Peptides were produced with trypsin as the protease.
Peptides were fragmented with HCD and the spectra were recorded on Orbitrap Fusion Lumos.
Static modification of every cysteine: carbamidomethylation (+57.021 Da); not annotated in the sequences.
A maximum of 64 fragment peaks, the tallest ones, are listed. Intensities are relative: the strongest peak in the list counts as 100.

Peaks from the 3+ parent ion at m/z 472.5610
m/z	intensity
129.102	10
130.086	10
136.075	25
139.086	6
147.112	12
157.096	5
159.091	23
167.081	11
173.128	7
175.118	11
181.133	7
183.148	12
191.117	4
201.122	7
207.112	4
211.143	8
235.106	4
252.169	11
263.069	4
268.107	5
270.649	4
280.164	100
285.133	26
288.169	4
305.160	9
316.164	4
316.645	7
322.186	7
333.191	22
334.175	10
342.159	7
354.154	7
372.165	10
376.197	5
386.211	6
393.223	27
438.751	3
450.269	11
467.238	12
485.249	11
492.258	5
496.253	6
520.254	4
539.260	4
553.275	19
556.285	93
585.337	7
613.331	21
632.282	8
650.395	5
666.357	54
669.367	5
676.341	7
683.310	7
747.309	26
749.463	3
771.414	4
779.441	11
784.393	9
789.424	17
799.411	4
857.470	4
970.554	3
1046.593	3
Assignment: FHSIM(+15.99)DIYAFR [high]
Chemical formula: C66H94N16O17S
Calculated monoisotopic mass: 1414.6704 Da
Matched intensity: 38%
Bond coverage: 9 of 10
Measured neutral mass: 1414.661 Da
Fragment assignments: 136.075 is immonium Y, 175.118 is y1, 285.133 is b2, 305.160 is y2-NH3, 316.645 is b5²⁺, 322.186 is y2, 354.154 is b3-H2O, 372.165 is b3, 376.197 is y3-NH3, 393.223 is y3, 467.238 is b4-H2O, 485.249 is b4, 539.260 is y4-NH3, 556.285 is y4, 632.282 is b5, 669.367 is y5, 683.310 is b6-CH4SO, 747.309 is b6, 784.393 is y6